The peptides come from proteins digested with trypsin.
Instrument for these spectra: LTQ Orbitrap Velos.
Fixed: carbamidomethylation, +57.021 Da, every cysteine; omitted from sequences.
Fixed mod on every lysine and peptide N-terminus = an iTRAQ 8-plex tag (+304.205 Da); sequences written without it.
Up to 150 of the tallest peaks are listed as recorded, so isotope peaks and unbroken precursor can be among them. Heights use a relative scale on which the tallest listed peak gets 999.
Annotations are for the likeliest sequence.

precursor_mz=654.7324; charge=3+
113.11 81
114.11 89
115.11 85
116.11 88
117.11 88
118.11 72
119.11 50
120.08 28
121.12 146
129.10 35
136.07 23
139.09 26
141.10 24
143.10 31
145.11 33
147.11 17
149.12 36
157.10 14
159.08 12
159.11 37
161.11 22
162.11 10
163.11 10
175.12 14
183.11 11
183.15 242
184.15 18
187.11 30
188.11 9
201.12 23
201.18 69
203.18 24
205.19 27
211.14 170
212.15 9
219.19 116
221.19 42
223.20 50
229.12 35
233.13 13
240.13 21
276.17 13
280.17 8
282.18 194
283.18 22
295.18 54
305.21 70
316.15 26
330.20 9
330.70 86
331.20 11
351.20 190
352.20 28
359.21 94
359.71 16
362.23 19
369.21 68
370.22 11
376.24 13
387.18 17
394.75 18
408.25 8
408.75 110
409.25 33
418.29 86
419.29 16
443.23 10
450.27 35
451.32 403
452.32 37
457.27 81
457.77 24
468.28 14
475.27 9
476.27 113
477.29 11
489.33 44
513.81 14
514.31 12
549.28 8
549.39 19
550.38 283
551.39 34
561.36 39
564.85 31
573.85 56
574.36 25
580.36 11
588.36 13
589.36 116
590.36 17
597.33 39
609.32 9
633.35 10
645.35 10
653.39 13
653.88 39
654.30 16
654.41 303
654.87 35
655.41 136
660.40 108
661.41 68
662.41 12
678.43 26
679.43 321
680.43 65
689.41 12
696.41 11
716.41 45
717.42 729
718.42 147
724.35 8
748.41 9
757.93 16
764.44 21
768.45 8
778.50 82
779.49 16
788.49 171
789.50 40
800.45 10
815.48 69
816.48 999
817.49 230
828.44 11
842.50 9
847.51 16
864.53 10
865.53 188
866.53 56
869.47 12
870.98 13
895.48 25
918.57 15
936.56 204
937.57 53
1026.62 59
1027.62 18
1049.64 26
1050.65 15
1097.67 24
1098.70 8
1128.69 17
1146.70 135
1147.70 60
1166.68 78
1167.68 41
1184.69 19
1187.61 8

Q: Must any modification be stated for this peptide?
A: Negative.

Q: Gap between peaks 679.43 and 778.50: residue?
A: Here the gap is 99.07, a match for valine (V) with its residue mass of 99.07.

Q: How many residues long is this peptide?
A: Its length is 14 residues.

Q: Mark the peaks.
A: 451.32 [y(1)]; 550.38 [y(2)]; 679.43 [y(3)]; 778.50 [y(4)]; 865.53 [y(5)]; 936.56 [y(6)]; 1049.64 [y(7)]; 1146.70 [y(8)]; 573.85 [y(8)++]; 362.23 [b(1)]; 476.27 [b(2)]; 589.36 [b(3)]; 660.40 [b(4)]; 717.42 [b(5)]; 816.48 [b(6)]; 1026.62 [b(8)]; 1097.67 [b(9)]; 1184.69 [b(10)]; 661.41 [y(3)-H2O]; 847.51 [y(5)-H2O]; 1128.69 [y(8)-H2O]; 564.85 [y(8)-H2O++]; 1166.68 [b(10)-H2O]; 561.36 [a(3)]; 788.49 [a(6)]; 129.10 [internal-GV-CO]; 157.10 [internal-GV]; 159.08 [internal-AS]; 159.11 [internal-SV-CO]; 183.15 [internal-PI-CO]; 187.11 [internal-SV]; 201.12 [internal-VE-CO]; 211.14 [internal-PI]; 229.12 [internal-VE]; 282.18 [internal-PIA]; 316.15 [internal-SVE]; 369.21 [internal-PIAS]; 387.18 [internal-ASVE]; 597.33 [internal-PIASVE]; 305.21 [tag ion]; 113.11 [reporter ion]; 114.11 [reporter ion]; 115.11 [reporter ion]; 116.11 [reporter ion]; 117.11 [reporter ion]; 118.11 [reporter ion]; 119.11 [reporter ion]; 121.12 [reporter ion]; 184.15 [internal-PI-CO iso1]; 188.11 [internal-SV iso1]; 212.15 [internal-PI iso1]; 283.18 [internal-PIA iso1]; 370.22 [internal-PIAS iso1]; 452.32 [y(1) iso1]; 551.39 [y(2) iso1]; 574.36 [y(8)++ iso1]; 590.36 [b(3) iso1]; 662.41 [y(3)-H2O iso1]; 680.43 [y(3) iso1]; 718.42 [b(5) iso1]; 779.49 [y(4) iso1]; 789.50 [a(6) iso1]; 817.49 [b(6) iso1]; 866.53 [y(5) iso1]; 937.57 [y(6) iso1]; 1027.62 [b(8) iso1]; 1050.65 [y(7) iso1]; 1147.70 [y(8) iso1]; 1167.68 [b(10)-H2O iso1]

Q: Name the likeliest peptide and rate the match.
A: {"GNIAGVPIASVEVK": 0.99}

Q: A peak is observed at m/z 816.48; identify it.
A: Identity of m/z 816.48: b(6) - the first 6 residues (GNIAGV), charge 1+.

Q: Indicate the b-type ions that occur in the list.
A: b1, b2, b3, b4, b5, b6, b8, b9 and b10.

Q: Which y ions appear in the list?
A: y1, y2, y3, y4, y5, y6, y7 and y8.

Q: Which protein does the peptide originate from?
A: Long-chain acyl-CoA synthetase 1 (U5TUL9), residues 480 to 493; it is shared, with other genes numbering 1.